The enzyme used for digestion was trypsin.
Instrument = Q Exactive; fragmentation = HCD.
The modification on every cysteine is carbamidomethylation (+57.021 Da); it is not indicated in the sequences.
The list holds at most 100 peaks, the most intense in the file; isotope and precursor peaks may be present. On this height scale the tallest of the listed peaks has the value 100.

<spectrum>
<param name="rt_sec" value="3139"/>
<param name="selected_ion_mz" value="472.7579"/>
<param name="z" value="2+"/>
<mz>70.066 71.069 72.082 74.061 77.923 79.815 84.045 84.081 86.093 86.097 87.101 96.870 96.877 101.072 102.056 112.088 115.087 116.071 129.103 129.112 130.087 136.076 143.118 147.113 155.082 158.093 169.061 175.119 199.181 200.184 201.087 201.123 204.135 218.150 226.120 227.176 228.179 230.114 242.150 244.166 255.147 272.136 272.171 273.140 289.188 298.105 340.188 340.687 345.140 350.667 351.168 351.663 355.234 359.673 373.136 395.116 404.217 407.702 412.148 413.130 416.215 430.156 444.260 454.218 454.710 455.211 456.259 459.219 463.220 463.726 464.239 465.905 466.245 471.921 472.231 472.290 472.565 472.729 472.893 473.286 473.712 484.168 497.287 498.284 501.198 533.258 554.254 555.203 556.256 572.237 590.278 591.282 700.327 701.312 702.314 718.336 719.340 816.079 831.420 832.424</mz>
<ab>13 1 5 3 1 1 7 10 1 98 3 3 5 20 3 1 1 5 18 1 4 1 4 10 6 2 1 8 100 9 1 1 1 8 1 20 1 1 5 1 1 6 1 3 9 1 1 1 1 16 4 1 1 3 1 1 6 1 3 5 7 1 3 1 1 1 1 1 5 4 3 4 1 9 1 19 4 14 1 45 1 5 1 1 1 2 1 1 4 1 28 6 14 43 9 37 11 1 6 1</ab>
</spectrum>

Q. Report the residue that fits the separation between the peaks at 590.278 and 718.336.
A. A difference of 128.058 is observed; it matches glutamine (Q), residue mass 128.059.

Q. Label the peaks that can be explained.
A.
147.11	y1 +K
218.15	y2 +A
289.19	y3 +A
404.22	y4 +D
533.26	y5 +E
590.28	y6 +G
718.34	y7 +Q
359.67	y7(2+)
831.42	y8 +I
416.22	y8(2+)
227.18	b2 +LI
355.23	b3 +Q
129.10	y1-18
130.09	y1-17
201.12	y2-17
700.33	y7-18
701.31	y7-17
350.67	y7-18(2+)
407.70	y8-17(2+)
199.18	a2
464.24	precursor-17(2+)
242.15	internal IQ
373.14	internal GEDA
430.16	internal QGED
84.05	imm. E-18
84.08	imm. K-17
86.10	imm. L/I
101.07	imm. Q
102.06	imm. E
87.10	imm. L/I isotope
200.18	a2 isotope
228.18	b2 isotope
351.17	y7-18(2+) isotope
591.28	y6 isotope
702.31	y7-17 isotope
719.34	y7 isotope
832.42	y8 isotope

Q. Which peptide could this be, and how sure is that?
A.
1. LIQGEDAAK (confidence 99%)

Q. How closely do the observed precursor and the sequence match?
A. Since the calculated m/z is 472.7560, the error works out to +4.0 ppm.

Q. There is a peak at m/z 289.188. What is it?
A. The peak at m/z 289.188 belongs to y3, i.e. the last 3 residues (AAK), charge 1+.

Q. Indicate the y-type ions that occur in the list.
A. y1, y2, y3, y4, y5, y6, y7 and y8.